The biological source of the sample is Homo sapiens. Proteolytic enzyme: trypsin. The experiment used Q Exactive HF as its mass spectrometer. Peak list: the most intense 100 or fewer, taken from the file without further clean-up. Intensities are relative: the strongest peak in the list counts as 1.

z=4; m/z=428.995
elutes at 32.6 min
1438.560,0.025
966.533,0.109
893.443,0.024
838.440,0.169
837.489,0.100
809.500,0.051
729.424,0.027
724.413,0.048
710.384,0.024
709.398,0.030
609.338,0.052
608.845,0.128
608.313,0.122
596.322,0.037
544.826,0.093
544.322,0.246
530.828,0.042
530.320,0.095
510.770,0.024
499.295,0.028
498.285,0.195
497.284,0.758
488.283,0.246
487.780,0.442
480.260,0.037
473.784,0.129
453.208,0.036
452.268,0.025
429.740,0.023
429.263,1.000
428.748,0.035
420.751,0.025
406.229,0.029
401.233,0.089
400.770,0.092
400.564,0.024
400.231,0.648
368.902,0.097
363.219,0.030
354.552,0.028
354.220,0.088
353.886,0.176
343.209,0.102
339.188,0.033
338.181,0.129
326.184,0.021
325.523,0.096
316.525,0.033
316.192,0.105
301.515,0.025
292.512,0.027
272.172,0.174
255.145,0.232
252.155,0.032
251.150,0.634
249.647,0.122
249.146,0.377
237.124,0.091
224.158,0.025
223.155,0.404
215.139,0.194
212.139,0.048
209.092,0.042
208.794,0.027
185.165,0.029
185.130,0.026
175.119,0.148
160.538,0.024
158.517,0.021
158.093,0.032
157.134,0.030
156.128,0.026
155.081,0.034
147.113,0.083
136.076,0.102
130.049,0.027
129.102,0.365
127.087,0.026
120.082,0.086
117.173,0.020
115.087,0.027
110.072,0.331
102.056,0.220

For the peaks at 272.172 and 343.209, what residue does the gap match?
With a residue mass of 71.037, alanine (A) matches the gap of 71.037.

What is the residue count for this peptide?
It contains 16 residues.

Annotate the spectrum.
y5 at 497.28, y4 at 400.23, b2 at 251.15, b9^2+ at 487.78, a2 at 223.16, y5^2+ at 249.15, imm. H at 110.07, b9^2+ M+1 at 488.28, b10^2+ at 544.32, y2-NH3 at 255.15, imm. E at 102.06, y5 M+1 at 498.29, y2 at 272.17, y1 at 175.12, b11^2+ at 608.85, y6-H2O at 608.31, y5^2+ M+1 at 249.65, y3 at 343.21, b9^3+ at 325.52, b10^2+ M+1 at 544.83, y4 M+1 at 401.23, y5-NH3 at 480.26, PG internal at 155.08, y1-NH3 at 158.09, b2 M+1 at 252.16, b10^3+ at 363.22, AI-CO internal at 157.13, b11^3+ at 406.23, AI internal at 185.13, b3^3+ at 127.09, a2 M+1 at 224.16, y3-NH3 at 326.18

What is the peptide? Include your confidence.
HLKPGDRVAIEPGAPR (0.99)